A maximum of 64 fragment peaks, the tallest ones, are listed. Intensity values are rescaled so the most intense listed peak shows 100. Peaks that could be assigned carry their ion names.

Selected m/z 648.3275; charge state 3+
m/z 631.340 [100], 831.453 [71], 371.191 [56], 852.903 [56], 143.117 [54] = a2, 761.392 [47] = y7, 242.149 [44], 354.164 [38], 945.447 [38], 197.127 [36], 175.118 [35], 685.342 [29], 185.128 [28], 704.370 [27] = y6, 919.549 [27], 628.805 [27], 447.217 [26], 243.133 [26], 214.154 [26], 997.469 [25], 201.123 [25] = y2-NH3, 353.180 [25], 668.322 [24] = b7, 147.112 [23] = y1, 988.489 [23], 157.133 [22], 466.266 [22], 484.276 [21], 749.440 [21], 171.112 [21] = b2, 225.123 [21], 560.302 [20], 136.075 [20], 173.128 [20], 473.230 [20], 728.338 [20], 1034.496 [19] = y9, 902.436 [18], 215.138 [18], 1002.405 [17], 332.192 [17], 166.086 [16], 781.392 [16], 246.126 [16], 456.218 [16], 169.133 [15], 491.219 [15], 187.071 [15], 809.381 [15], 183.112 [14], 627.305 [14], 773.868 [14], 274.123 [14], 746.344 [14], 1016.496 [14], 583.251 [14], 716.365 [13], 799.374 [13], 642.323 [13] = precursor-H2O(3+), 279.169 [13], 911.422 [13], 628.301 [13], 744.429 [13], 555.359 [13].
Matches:
  GIGEDPVLQAW[Oxidation]GPFNQAK, probability 40%
  anything else, probability 60%

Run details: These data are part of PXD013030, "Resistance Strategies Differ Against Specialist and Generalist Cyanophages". Conditions of this sample: organism: Synechococcus; treatment: cyanophage infection. The protease here was trypsin. Instrument: Q Exactive, HCD.